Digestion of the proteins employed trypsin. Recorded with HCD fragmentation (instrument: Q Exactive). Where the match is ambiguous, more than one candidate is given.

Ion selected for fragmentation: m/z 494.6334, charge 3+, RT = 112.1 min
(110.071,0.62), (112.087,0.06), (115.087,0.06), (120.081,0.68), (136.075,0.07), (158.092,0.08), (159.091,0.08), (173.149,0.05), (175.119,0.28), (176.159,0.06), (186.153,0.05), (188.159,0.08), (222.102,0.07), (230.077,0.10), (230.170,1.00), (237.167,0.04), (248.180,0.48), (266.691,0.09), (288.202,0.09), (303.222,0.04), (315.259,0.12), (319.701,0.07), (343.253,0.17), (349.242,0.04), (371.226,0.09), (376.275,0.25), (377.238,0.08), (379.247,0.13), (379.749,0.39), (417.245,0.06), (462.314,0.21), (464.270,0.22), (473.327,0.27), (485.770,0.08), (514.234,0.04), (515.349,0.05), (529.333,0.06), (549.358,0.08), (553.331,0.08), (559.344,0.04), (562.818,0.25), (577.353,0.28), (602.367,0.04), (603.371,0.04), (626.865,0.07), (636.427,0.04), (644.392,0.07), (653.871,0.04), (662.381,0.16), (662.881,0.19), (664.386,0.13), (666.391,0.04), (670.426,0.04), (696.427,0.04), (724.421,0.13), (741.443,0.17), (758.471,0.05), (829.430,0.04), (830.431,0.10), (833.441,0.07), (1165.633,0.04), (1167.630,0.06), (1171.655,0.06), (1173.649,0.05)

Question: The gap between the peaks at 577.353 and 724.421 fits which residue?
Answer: The spacing comes out at 147.068. That corresponds to phenylalanine (F), residue mass 147.068.

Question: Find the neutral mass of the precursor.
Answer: Neutral mass: 1480.878 Da; formula: (m/z − 1.00728) × 3.

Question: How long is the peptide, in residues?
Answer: 8 amino acid residues.

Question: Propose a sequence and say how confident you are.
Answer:
1. (+229.16)-FSLFPERK(+229.16)	99%

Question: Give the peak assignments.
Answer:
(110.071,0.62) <unassigned>, (112.087,0.06) <immonium R-NH3>, (115.087,0.06) <unassigned>, (120.081,0.68) <immonium F>, (136.075,0.07) <unassigned>, (158.092,0.08) <unassigned>, (159.091,0.08) <unassigned>, (173.149,0.05) <unassigned>, (175.119,0.28) <unassigned>, (176.159,0.06) <unassigned>, (186.153,0.05) <unassigned>, (188.159,0.08) <unassigned>, (222.102,0.07) <unassigned>, (230.077,0.10) <unassigned>, (230.170,1.00) <cleaved tag>, (237.167,0.04) <unassigned>, (248.180,0.48) <unassigned>, (266.691,0.09) <y2²⁺>, (288.202,0.09) <unassigned>, (303.222,0.04) <unassigned>, (315.259,0.12) <unassigned>, (319.701,0.07) <unassigned>, (343.253,0.17) <unassigned>, (349.242,0.04) <a1>, (371.226,0.09) <y4-NH3²⁺>, (376.275,0.25) <y1>, (377.238,0.08) <b1>, (379.247,0.13) <unassigned>, (379.749,0.39) <unassigned>, (417.245,0.06) <unassigned>, (462.314,0.21) <unassigned>, (464.270,0.22) <b2>, (473.327,0.27) <unassigned>, (485.770,0.08) <unassigned>, (514.234,0.04) <unassigned>, (515.349,0.05) <y2-NH3>, (529.333,0.06) <unassigned>, (549.358,0.08) <a3>, (553.331,0.08) <y7²⁺>, (559.344,0.04) <b3-H2O>, (562.818,0.25) <unassigned>, (577.353,0.28) <b3>, (602.367,0.04) <unassigned>, (603.371,0.04) <unassigned>, (626.865,0.07) <unassigned>, (636.427,0.04) <unassigned>, (644.392,0.07) <y3-NH3>, (653.871,0.04) <unassigned>, (662.381,0.16) <unassigned>, (662.881,0.19) <unassigned>, (664.386,0.13) <unassigned>, (666.391,0.04) <unassigned>, (670.426,0.04) <unassigned>, (696.427,0.04) <a4>, (724.421,0.13) <b4>, (741.443,0.17) <y4-NH3>, (758.471,0.05) <y4>, (829.430,0.04) <unassigned>, (830.431,0.10) <unassigned>, (833.441,0.07) <unassigned>, (1165.633,0.04) <unassigned>, (1167.630,0.06) <unassigned>, (1171.655,0.06) <unassigned>, (1173.649,0.05) <unassigned>

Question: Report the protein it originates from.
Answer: Integrin alpha-6 (Itga6, Q61739), residues 915 to 922; number of other genes with the same peptide: 1.

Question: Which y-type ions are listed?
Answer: y1, y2, y4 and y7.